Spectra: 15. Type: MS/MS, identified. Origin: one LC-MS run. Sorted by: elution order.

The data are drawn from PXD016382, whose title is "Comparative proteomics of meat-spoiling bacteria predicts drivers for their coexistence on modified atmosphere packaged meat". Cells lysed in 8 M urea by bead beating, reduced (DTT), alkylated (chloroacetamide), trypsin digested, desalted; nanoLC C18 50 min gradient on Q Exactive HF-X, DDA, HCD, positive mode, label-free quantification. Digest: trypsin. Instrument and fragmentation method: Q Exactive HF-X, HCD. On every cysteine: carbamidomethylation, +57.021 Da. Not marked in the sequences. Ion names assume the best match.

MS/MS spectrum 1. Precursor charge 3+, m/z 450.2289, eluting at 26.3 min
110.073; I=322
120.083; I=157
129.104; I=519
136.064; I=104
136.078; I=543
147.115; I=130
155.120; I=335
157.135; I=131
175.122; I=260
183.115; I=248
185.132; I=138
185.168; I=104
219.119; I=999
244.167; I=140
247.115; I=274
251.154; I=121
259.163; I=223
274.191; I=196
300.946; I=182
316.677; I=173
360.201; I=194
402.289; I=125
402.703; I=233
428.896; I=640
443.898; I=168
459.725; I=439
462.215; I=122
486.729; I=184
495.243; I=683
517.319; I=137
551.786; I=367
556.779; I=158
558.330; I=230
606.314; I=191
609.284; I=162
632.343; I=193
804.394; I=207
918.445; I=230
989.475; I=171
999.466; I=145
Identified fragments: 175.122: y1+ +R, 274.191: y2+ +V, 402.289: y3+ +K, 517.319: y4+ +D, 259.163: y4++, 632.343: y5+ +D, 316.677: y5++, 804.394: y7+ +GD, 402.703: y7++, 918.445: y8+ +N, 459.725: y8++, 989.475: y9+ +A, 495.243: y9++, 551.786: y10++ +I, 247.115: b2+ +M(ox)V, 360.201: b3+ +I, 486.729: y9-NH3++, 183.115: b2-CH4SO+, 219.119: a2+, 428.896: p-CH4SO+++, 157.135: int. IA-CO, 185.132: int. IA
Likeliest peptide: M(ox)VIANGDDDKVR, 0.99
Molecular formula: C54H93N17O21S
Error: +14.5 ppm
Backbone bonds with an ion: 9 of 11
Protein: UDP-N-acetylmuramate--L-alanine ligase (murC, A0A1D2KZZ0)

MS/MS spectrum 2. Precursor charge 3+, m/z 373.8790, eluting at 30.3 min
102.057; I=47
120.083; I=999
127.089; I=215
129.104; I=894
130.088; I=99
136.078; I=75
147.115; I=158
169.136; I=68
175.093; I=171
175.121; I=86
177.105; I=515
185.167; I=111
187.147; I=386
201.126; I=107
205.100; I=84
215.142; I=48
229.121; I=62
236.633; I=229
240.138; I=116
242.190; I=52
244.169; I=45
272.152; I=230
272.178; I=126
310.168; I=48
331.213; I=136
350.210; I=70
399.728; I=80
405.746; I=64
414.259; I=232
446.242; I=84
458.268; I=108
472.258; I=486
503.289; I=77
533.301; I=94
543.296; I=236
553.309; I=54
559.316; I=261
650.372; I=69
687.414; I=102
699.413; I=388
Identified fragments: 147.115: y1+ +K, 559.316: y5+, 687.414: y6+ +K, 458.268: y8++ +VE, 205.100: b2+ +GF, 129.104: y1-H2O+, 130.088: y1-NH3+, 399.728: y7-H2O++, 543.296: b5-H2O+, 272.152: b5-H2O++, 177.105: a2+, 102.057: immonium E, 120.083: immonium F
Likeliest peptide: GFVEKPSVEK, 0.90
Molecular formula: C51H82N12O16
Error: +16.0 ppm
Backbone bonds with an ion: 4 of 9
Protein: UTP--glucose-1-phosphate uridylyltransferase (galU, A0A1D2LPG8)

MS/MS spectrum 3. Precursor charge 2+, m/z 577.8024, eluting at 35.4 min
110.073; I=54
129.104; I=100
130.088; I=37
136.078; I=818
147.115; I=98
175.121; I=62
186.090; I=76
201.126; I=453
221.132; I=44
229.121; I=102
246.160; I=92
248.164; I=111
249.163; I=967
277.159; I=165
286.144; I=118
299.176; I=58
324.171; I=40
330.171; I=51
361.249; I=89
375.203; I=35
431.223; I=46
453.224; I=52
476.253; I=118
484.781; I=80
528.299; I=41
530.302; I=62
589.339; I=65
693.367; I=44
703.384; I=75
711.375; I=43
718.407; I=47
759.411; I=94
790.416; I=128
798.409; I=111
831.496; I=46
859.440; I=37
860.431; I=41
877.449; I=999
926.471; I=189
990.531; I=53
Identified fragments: 175.121: y1+ +R, 246.160: y2+ +A, 375.203: y3+ +E, 476.253: y4+ +T, 589.339: y5+ +L, 703.384: y6+ +N, 790.416: y7+ +S, 877.449: y8+ +S, 990.531: y9+ +I, 277.159: b2+ +YI, 859.440: y8-H2O+, 860.431: y8-NH3+, 249.163: a2+, 201.126: int. IS, 136.078: immonium Y
Likeliest peptide: YISSNLTEAR via the M+1 peak, 0.90
Molecular formula: C49H80N14O18
Backbone bonds with an ion: 9 of 9
Probable second peptide in the scan: DLGASSTQTFK, charge 2, m/z 577.79; its peaks: 147.115: y1+, 229.121: b2+, 286.144: b3+, 711.375: y6+, 798.409: y7+, 926.471: y9+

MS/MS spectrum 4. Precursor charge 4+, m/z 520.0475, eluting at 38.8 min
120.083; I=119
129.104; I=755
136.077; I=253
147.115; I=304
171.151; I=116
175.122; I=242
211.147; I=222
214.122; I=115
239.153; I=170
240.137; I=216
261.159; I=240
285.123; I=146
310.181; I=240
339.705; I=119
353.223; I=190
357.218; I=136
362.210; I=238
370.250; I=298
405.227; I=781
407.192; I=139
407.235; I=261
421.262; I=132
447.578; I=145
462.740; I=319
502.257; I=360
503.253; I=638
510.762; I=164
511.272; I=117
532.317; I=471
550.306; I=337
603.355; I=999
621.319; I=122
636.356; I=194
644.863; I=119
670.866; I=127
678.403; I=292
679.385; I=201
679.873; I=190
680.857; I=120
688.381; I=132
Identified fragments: 147.115: y1+ +K, 261.159: y2+ +N, 362.210: y3+ +T, 532.317: y5+ +GL, 603.355: y6+ +A, 370.250: b3+ +QKI, 644.863: b11++, 688.381: b12++ +S, 129.104: y1-H2O+, 239.153: b2-H2O+, 240.137: b2-NH3+, 120.083: b2-H2O++, 353.223: b3-NH3+, 636.356: b11-NH3++, 679.873: b12-NH3++
Likeliest peptide: QKIPTVIHEQNSVAGLTNK, 0.90
Molecular formula: C90H153N27O29
Error: +13.5 ppm
Backbone bonds with an ion: 8 of 18
Protein: UDP-N-acetylglucosamine--N-acetylmuramyl-(pentapeptide) pyrophosphoryl-undecaprenol N-acetylglucosamine transferase (murG, A0A1D2JR26)

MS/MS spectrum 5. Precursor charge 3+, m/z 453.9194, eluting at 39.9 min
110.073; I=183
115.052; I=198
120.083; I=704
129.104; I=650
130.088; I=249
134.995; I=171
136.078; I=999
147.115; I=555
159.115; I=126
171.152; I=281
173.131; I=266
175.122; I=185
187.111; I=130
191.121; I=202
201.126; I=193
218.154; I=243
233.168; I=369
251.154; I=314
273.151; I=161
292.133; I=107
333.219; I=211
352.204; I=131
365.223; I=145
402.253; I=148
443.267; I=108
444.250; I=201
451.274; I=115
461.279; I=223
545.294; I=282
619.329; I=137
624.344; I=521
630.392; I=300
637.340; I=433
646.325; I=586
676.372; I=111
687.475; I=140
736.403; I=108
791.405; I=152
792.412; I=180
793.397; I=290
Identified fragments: 147.115: y1+ +K, 333.219: y3+ +SV, 461.279: y4+ +Q, 624.344: y5+ +Y, 251.154: b2+ +IH, 352.204: b3+ +T, 451.274: b4+ +V, 637.340: b6+ +AD, 736.403: b7+ +V, 129.104: y1-H2O+, 130.088: y1-NH3+, 443.267: y4-H2O+, 444.250: y4-NH3+, 619.329: b6-H2O+, 159.115: int. SV-CO, 173.131: int. TV-CO, 187.111: int. SV, 201.126: int. TV, 292.133: int. YQ, 110.073: immonium H, 136.078: immonium Y
Likeliest peptide: IHTVADVYQSVK, 0.99
Molecular formula: C61H98N16O19
Error: +12.5 ppm
Backbone bonds with an ion: 8 of 11
Protein: Heme chaperone HemW (hemN, A0A1D2LDX4)

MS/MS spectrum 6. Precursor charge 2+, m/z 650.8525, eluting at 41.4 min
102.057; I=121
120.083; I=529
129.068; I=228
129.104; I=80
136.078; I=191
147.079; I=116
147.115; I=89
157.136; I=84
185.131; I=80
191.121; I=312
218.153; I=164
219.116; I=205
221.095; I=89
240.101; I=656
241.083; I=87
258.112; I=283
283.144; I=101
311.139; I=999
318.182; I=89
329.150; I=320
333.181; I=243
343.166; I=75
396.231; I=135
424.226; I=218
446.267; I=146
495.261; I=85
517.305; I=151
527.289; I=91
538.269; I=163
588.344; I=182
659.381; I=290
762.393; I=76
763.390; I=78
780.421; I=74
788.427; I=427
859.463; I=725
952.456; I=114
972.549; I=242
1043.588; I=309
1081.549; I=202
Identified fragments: 147.115: y1+ +K, 218.153: y2+ +A, 333.181: y3+ +D, 446.267: y4+ +I, 517.305: y5+ +A, 588.344: y6+ +A, 659.381: y7+ +A, 788.427: y8+ +E, 859.463: y9+ +A, 972.549: y10+ +L, 1043.588: y11+ +A, 258.112: b2+ +EQ, 329.150: b3+ +A, 129.104: y1-H2O+, 240.101: b2-H2O+, 241.083: b2-NH3+, 311.139: b3-H2O+, 424.226: b4-H2O+, 495.261: b5-H2O+, 102.057: a1+, 157.136: int. AL-CO, 185.131: int. AL, 343.166: int. AEAA
Likeliest peptide: EQALAEAAAIDAK, 0.99
Molecular formula: C55H93N15O21
Error: +18.0 ppm
Backbone bonds with an ion: 11 of 12
Protein: Glutamyl-tRNA(Gln) amidotransferase subunit A (gatA, A0A1D2L951)

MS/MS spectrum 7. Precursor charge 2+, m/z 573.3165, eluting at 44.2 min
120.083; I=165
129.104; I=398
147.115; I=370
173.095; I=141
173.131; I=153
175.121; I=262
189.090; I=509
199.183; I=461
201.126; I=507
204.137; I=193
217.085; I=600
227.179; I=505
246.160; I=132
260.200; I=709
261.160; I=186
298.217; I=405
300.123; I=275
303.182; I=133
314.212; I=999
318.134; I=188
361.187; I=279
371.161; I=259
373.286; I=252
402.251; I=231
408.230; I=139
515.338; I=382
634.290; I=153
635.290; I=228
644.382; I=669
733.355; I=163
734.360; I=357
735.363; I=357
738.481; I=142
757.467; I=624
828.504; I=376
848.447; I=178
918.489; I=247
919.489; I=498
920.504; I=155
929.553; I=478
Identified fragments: 175.121: y1+ +R, 303.182: y2+ +Q, 402.251: y3+ +V, 515.338: y4+ +L, 644.382: y5+ +E, 757.467: y6+ +L, 828.504: y7+ +A, 929.553: y8+ +T, 217.085: b2+ +SE, 318.134: b3+ +T, 300.123: b3-H2O+, 371.161: b4-H2O+, 189.090: a2+
Likeliest peptide: SETALELVQR, 0.90
Molecular formula: C48H84N14O18
Error: +8.4 ppm
Backbone bonds with an ion: 8 of 9
Protein: HPr kinase/phosphorylase (hprK, A0A2X0QPX5)

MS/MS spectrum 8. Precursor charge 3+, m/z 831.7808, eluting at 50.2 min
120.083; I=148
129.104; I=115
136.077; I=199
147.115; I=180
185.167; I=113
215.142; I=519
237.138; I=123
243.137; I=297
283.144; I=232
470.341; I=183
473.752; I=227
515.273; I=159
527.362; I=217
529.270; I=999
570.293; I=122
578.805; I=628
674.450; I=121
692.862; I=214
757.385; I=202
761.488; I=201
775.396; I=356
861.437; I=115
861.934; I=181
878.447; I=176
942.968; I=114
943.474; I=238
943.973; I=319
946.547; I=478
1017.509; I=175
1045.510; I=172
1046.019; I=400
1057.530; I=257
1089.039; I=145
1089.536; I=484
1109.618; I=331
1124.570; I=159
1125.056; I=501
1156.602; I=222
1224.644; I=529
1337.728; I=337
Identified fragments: 147.115: y1+ +K, 470.341: y4+ +PLL, 527.362: y5+ +G, 946.547: y9+, 1109.618: y10+ +Y, 1224.644: y11+ +D, 1337.728: y12+ +I, 237.138: b2+ +VH, 775.396: b7+, 1057.530: b10+ +PGQ, 529.270: b10++, 1156.602: b11+ +V, 578.805: b11++, 692.862: b13++ +ID, 129.104: y1-H2O+, 757.385: b7-H2O+, 570.293: b11-NH3++, 283.144: int. PGQ, 120.083: immonium F, 136.077: immonium Y
Likeliest peptide: VHVHSNTPGQVIDYGQSFGPLLK, 0.90
Molecular formula: C113H173N31O33
Error: +15.8 ppm
Backbone bonds with an ion: 10 of 22

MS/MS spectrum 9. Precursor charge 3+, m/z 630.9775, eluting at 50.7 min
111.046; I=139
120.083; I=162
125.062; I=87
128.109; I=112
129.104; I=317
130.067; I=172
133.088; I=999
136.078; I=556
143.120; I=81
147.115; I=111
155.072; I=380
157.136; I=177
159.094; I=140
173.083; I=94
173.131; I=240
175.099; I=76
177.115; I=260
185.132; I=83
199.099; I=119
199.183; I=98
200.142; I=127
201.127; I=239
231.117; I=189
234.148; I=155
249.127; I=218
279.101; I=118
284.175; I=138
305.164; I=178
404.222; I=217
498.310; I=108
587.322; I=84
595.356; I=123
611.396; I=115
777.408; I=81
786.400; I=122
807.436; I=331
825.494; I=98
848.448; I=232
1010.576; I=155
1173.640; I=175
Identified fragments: 147.115: y1+ +K, 234.148: y2+ +S, 595.356: y5+ +FTI, 807.436: y7+ +PD, 404.222: y7++, 129.104: y1-H2O+, 249.127: a2+, 120.083: immonium F, 136.078: immonium Y, 159.094: immonium W
Likeliest peptide: EFYDKTWNPDFTISK, 0.90
Molecular formula: C89H123N19O27
Error: +14.3 ppm
Backbone bonds with an ion: 4 of 14
Protein: peptidylprolyl isomerase (BTBSAS_90081, A0A1D2KYS8)

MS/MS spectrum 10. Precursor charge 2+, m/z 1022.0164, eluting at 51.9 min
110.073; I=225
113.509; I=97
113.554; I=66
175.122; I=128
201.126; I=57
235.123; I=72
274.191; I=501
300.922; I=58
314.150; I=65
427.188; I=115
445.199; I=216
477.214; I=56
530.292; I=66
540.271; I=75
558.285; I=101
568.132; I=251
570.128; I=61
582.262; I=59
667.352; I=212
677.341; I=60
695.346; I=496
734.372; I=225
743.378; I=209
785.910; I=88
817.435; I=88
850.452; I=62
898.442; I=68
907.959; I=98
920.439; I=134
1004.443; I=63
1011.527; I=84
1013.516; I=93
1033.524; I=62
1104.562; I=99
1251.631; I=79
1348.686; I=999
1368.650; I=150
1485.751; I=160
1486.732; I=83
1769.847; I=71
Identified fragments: 175.122: y1+ +R, 274.191: y2+ +V, 920.439: y8+, 1033.524: y9+ +I, 1104.562: y10+ +A, 1251.631: y11+ +F, 1348.686: y12+ +P, 1485.751: y13+ +H, 743.378: y13++, 850.452: y15++ +TI, 907.959: y16++ +D, 445.199: b4+, 558.285: b5+ +I, 695.346: b6+ +H, 1769.847: b16+, 734.372: y13-H2O++, 427.188: b4-H2O+, 540.271: b5-H2O+, 677.341: b6-H2O+, 201.126: a2+, 530.292: a5+, 667.352: a6+, 235.123: int. HP, 110.073: immonium H
Likeliest peptide: IDDTIHPFAITMNQGDVR, 0.99
Molecular formula: C88H139N25O29S
Error: +14.2 ppm
Backbone bonds with an ion: 11 of 17

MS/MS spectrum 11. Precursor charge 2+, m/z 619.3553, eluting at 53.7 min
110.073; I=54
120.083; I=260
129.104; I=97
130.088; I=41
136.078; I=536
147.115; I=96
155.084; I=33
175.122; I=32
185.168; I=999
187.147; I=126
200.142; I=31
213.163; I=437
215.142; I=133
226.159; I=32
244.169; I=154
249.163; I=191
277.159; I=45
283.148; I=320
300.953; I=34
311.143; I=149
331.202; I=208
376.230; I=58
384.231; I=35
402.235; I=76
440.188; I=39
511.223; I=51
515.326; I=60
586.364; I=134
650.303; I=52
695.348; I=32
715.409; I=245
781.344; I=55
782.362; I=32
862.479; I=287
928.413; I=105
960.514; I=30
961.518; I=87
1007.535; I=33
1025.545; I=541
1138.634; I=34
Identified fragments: 147.115: y1+ +K, 244.169: y2+ +P, 331.202: y3+ +S, 515.326: y5+ +LA, 586.364: y6+ +A, 715.409: y7+ +E, 862.479: y8+ +F, 1025.545: y9+ +Y, 1138.634: y10+ +I, 213.163: b2+ +VI, 376.230: b3+ +Y, 129.104: y1-H2O+, 130.088: y1-NH3+, 226.159: y2-H2O+, 384.231: y4-H2O+, 249.163: y5-H2O++, 1007.535: y9-H2O+, 185.168: a2+, 277.159: int. IY, 283.148: int. YF-CO, 311.143: int. YF, 440.188: int. YFE, 511.223: int. YFEA, 120.083: immonium F, 136.078: immonium Y
Likeliest peptide: VIYFEALASPK, 0.99
Molecular formula: C60H92N12O16
Error: +16.6 ppm
Backbone bonds with an ion: 9 of 10

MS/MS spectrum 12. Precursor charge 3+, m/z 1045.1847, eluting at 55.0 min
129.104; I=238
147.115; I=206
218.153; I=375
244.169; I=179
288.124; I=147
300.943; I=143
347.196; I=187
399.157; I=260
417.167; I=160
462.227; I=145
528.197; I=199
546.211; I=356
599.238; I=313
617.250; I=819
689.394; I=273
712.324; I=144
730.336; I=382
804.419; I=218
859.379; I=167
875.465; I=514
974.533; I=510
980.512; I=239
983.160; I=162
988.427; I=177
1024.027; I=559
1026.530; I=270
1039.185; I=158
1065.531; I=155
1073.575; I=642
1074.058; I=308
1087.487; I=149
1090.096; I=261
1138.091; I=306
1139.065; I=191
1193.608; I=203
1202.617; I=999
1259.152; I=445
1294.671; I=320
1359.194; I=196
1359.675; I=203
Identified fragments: 147.115: y1+ +K, 218.153: y2+ +A, 347.196: y3+ +E, 462.227: y4+ +D, 689.394: y6+ +KV, 804.419: y7+ +D, 875.465: y8+ +A, 974.533: y9+ +V, 980.512: y18++, 1024.027: y19++ +S, 1138.091: y21++ +EV, 1202.617: y22++ +E, 1259.152: y23++ +I, 1294.671: y24++ +A, 1359.194: y25++ +E, 983.160: y27+++ +TE, 288.124: b3+ +ADT, 417.167: b4+ +E, 546.211: b5+ +E, 617.250: b6+ +A, 730.336: b7+ +I, 859.379: b8+ +E, 988.427: b9+ +E, 1087.487: b10+ +V, 129.104: y1-H2O+, 1193.608: y22-H2O++, 399.157: b4-H2O+, 528.197: b5-H2O+, 599.238: b6-H2O+, 712.324: b7-H2O+, 1039.185: p-H2O+++
Likeliest peptide: ADTEEAIEEVSGKVEDTQEVVADKVDEAK, 0.99
Molecular formula: C130H213N33O56
Error: +15.6 ppm
Backbone bonds with an ion: 18 of 28
Protein: General stress protein (CNY62_10235, A0A1D2JXD2)

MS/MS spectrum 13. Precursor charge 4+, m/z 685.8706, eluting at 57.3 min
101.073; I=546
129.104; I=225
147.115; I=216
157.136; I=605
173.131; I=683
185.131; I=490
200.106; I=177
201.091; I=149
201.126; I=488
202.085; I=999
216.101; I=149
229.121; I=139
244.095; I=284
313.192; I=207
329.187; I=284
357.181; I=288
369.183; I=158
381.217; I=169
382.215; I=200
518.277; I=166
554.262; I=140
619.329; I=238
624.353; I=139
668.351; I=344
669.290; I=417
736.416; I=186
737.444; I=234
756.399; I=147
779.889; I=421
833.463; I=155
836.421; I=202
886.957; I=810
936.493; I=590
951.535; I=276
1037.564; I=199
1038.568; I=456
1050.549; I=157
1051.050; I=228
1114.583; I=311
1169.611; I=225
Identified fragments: 147.115: y1+ +K, 381.217: y3+ +YA, 518.277: y4+ +H, 619.329: y5+ +T, 833.463: y7+ +TL, 779.889: y14++, 886.957: y16++ +TL, 936.493: y17++ +V, 1050.549: y19++ +DI, 1114.583: y21++ +GA, 185.131: b2+ +LA, 313.192: b3+ +Q, 756.399: b8+, 129.104: y1-H2O+, 201.126: y2-NH3+, 382.215: b4-H2O+, 951.535: b10-NH3+, 157.136: a2+, 200.106: int. AQ, 216.101: int. QS, 229.121: int. DI, 244.095: int. GAD, 329.187: int. QSL, 357.181: int. LGAD, 101.073: immonium Q, 1051.050: y19++ 13C
Likeliest peptide: LAQSLGADIVTLSGHDTLDTLTHYAK, 0.99
Molecular formula: C120H194N32O41
Error: +16.5 ppm
Backbone bonds with an ion: 13 of 25
Protein: histidine kinase (kdpD, A0A1D2KNF9)

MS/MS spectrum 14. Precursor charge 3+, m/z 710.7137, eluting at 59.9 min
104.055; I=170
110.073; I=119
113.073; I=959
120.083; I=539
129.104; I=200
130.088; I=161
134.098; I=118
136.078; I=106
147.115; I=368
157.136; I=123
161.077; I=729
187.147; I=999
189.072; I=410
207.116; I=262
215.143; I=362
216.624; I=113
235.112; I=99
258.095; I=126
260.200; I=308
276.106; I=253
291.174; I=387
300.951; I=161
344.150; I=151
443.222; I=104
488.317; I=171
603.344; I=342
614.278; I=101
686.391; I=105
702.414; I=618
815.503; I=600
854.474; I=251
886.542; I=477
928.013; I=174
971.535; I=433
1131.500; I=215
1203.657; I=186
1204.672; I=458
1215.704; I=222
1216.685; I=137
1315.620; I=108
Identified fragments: 147.115: y1+ +K, 260.200: y2+ +I, 488.317: y4+ +EV, 603.344: y5+ +D, 702.414: y6+ +V, 815.503: y7+ +L, 886.542: y8+ +A, 1215.704: y11+ +SEL, 854.474: y16++, 928.013: y17++ +F, 971.535: y18++ +S, 189.072: b2+ +GM, 276.106: b3+ +S, 1131.500: b11+, 1315.620: b13+ +LA, 129.104: y1-H2O+, 130.088: y1-NH3+, 258.095: b3-H2O+, 614.278: b12-NH3++, 161.077: a2+, 207.116: int. SF-CO, 235.112: int. SF, 344.150: int. VDE, 443.222: int. VDEV, 104.055: immonium M, 110.073: immonium H, 120.083: immonium F
Likeliest peptide: GMSFGANHLSELALVDEVIK, 0.99
Molecular formula: C94H152N24O30S
Error: +17.2 ppm
Backbone bonds with an ion: 12 of 19
Protein: Glutamate-1-semialdehyde 2,1-aminomutase (hemL, A0A1D2KDS5)

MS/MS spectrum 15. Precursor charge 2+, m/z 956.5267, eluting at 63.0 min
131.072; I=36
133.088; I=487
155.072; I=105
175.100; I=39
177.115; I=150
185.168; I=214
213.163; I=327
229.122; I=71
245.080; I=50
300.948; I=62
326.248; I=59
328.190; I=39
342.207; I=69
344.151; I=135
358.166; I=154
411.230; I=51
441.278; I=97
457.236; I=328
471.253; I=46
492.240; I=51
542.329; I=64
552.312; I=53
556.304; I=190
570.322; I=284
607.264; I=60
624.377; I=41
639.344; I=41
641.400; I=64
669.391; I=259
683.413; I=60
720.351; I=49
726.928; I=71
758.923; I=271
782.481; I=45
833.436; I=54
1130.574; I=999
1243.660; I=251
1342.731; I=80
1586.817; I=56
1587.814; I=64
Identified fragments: 492.240: y4+, 607.264: y5+ +D, 720.351: y6+ +L, 833.436: y7+ +L, 1130.574: y10+ +PAE, 1243.660: y11+ +I, 1342.731: y12+ +V, 1586.817: y14+ +DE, 213.163: b2+ +LV, 326.248: b3+ +I, 441.278: b4+ +D, 570.322: b5+ +E, 669.391: b6+ +V, 782.481: b7+ +I, 552.312: b5-H2O+, 185.168: a2+, 542.329: a5+, 641.400: a6+, 229.122: int. ID, 245.080: int. DE, 328.190: int. VID, 342.207: int. EVI, 344.151: int. DEV, 358.166: int. IDE, 411.230: int. IPAE, 457.236: int. VIDE, 471.253: int. ELLD, 639.344: int. PAELLD, 1587.814: y14+ 13C
Likeliest peptide: LVIDEVIPAELLDDETK, 0.99
Molecular formula: C85H142N18O31
Error: +15.7 ppm
Backbone bonds with an ion: 10 of 16
Protein: S-adenosylmethionine synthase (metK, A0A1D2LKG8)